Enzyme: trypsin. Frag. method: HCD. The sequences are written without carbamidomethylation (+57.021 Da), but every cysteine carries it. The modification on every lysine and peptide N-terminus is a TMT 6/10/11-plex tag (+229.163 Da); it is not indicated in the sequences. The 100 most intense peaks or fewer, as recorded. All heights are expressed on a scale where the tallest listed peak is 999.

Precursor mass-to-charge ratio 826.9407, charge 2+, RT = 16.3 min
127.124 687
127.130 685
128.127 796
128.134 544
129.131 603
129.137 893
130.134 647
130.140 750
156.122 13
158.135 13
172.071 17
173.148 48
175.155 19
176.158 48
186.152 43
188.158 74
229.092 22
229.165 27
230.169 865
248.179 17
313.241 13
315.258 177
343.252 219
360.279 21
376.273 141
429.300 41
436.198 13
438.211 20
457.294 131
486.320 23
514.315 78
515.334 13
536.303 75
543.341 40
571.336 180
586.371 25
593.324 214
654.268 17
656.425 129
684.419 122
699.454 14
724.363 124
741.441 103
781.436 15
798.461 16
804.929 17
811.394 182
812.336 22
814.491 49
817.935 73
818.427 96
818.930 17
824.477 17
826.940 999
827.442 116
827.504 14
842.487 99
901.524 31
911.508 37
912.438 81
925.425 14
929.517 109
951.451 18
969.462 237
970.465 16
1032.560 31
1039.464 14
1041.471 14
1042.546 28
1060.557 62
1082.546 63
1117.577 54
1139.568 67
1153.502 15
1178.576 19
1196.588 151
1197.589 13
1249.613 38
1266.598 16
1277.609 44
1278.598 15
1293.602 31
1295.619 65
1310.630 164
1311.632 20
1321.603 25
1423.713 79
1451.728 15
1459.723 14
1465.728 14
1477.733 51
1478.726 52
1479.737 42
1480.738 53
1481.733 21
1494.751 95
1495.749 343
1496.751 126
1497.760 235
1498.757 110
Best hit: LNGGLGTSMGCK 0.99
Modified residues: only the fixed ones
Chemical formula: C63[13C]8H123N17[15N]2O21S2
Observed mass: 1651.867 Da
Ion assignments: reporter at 127.12, reporter at 127.13, reporter at 128.13, reporter at 128.13, reporter at 129.13, reporter at 129.14, reporter at 130.13, reporter at 130.14, int(NG) at 172.07, int(NGG) at 229.09, cleaved tag at 230.17, a1 at 315.26, b1 at 343.25, y1 at 376.27, a2 at 429.30, b2 at 457.29, a3 at 486.32, b3 at 514.32, y2 at 536.30, a4 at 543.34, b4 at 571.34, y3 at 593.32, a5 at 656.43, b5 at 684.42, y4 at 724.36, b6 at 741.44, y5 at 811.39, a7 at 814.49, precursor-H2O++ at 817.94, precursor-NH3++ at 818.43, precursor-NH3++ 13C at 818.93, b7-H2O at 824.48, precursor++ at 826.94, precursor++ 13C at 827.44, b7 at 842.49, a8 at 901.52, b8-H2O at 911.51, y6 at 912.44, b8 at 929.52, y7-H2O at 951.45, y7 at 969.46, y7 13C at 970.47, a9 at 1032.56, b9-H2O at 1042.55, b9 at 1060.56, y8 at 1082.55, b10 at 1117.58, y9 at 1139.57, y10-H2O at 1178.58, y10 at 1196.59, y10 13C at 1197.59, a11 at 1249.61, b11 at 1277.61, y11-NH3 at 1293.60, y11 at 1310.63, y11 13C at 1311.63